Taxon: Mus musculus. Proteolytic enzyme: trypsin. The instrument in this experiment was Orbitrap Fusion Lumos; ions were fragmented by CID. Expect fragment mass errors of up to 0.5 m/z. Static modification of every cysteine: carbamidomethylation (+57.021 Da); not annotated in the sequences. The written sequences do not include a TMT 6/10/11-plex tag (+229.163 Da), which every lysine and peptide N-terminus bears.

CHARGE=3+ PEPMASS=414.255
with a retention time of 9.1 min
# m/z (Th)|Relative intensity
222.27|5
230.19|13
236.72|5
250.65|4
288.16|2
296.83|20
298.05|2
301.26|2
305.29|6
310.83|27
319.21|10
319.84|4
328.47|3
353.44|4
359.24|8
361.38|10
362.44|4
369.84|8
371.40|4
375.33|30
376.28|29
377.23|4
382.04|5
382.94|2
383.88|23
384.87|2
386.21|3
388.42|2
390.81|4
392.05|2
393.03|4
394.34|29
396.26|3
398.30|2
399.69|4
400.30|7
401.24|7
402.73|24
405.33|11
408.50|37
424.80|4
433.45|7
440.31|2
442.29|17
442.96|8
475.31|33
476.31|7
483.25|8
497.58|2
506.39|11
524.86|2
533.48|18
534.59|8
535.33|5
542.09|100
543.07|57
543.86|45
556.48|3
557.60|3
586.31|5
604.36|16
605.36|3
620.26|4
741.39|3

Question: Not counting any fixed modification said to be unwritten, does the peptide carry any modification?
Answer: No modification to report.

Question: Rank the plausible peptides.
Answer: {"GRGHEVK": "95%"}

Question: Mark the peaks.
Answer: 408.50 (parent-H2O^3+), 475.31 (y2), 383.88 (b5^2+), 604.36 (y3), 319.21 (b4^2+ or y6^3+), 476.31 (y2 13C), 605.36 (y3 13C), 741.39 (y4)

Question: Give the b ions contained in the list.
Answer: b5.

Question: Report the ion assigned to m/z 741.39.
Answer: mz=741.39; ion=y4; description=the last 4 residues (HEVK), charge 1+